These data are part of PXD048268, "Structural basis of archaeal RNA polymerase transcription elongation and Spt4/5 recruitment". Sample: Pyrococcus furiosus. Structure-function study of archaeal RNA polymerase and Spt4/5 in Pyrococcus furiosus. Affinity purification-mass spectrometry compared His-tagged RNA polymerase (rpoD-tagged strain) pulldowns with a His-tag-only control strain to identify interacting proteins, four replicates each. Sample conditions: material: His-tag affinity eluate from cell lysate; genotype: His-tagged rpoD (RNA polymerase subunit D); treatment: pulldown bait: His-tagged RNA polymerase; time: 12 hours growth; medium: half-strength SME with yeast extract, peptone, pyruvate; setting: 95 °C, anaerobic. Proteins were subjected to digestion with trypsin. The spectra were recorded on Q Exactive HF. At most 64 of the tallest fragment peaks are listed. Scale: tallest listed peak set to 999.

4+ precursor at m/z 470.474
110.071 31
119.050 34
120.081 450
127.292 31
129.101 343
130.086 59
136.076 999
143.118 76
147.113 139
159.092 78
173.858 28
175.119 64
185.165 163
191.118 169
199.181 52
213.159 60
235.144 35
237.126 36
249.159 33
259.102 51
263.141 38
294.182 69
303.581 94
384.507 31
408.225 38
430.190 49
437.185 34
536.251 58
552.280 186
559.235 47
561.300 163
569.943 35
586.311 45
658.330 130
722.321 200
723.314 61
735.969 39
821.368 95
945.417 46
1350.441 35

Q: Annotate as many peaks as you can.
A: 147.113 = y1+, 294.182 = y2+, 408.225 = y3+, 552.280 = y5+, 430.190 = b4+, 559.235 = b5+, 821.368 = b7+, 129.101 = y1-H2O+, 130.086 = y1-NH3+, 185.165 = internal VI-CO, 213.159 = internal VI, 235.144 = internal YV-CO, 259.102 = internal GSN, 263.141 = internal YV, 120.081 = imm(F), 136.076 = imm(Y)

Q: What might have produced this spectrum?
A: KEGDEYVIYTEGSNFK (prob. 99%)

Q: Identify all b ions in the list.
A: b4, b5 and b7.